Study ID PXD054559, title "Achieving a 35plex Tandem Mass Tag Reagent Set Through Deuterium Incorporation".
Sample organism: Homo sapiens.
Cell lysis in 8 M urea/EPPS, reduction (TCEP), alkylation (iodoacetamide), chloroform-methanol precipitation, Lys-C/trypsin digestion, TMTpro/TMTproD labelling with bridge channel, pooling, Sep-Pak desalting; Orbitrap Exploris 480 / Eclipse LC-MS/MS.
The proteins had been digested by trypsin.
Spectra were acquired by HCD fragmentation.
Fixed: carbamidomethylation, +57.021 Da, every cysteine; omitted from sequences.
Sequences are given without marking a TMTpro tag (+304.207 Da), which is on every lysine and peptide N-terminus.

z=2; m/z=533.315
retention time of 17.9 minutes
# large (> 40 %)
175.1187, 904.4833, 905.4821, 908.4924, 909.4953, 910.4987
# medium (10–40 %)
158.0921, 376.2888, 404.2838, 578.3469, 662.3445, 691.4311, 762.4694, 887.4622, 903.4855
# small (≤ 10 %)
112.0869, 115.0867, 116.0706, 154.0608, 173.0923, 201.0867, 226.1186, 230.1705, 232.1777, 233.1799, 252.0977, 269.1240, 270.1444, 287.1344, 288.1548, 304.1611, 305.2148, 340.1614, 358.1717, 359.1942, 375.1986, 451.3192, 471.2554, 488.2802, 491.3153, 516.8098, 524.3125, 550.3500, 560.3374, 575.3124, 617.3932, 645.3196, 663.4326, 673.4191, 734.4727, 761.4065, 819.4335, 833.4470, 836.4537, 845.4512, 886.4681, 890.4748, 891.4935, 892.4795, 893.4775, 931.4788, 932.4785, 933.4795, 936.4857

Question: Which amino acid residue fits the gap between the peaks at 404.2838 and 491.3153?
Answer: Gap of 87.0315 observed, consistent with residue mass 87.0320 for serine (S).

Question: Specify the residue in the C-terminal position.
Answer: R (arginine).

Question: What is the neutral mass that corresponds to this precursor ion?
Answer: (m/z − 1.00728) × 2 = 1064.615 Da.

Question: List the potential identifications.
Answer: VSSLAER (very strong, 99%)

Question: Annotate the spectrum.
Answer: 112.0869: R-NH3 immonium, 158.0921: y1-NH3, 175.1187: y1, 270.1444: internal SSL-H2O, 287.1344: y2-NH3, 288.1548: internal SSL, 304.1611: y2, 305.2148: whole tag, 358.1717: y3-NH3, 359.1942: internal SSLA, 375.1986: y3, 376.2888: a1, 404.2838: b1, 471.2554: y4-NH3, 488.2802: y4, 491.3153: b2, 524.3125: precursor-H2O^2, 550.3500: a3, 560.3374: b3-H2O, 575.3124: y5, 578.3469: b3, 645.3196: y6-NH3, 662.3445: y6, 663.4326: a4, 673.4191: b4-H2O, 691.4311: b4, 734.4727: a5, 762.4694: b5

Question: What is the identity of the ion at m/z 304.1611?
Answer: m/z 304.1611 is assigned as y2, that is, the last 2 residues (ER), charge 1+.

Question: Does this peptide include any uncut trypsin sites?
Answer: No site was missed.

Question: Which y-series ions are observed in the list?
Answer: y1, y2, y3, y4, y5 and y6.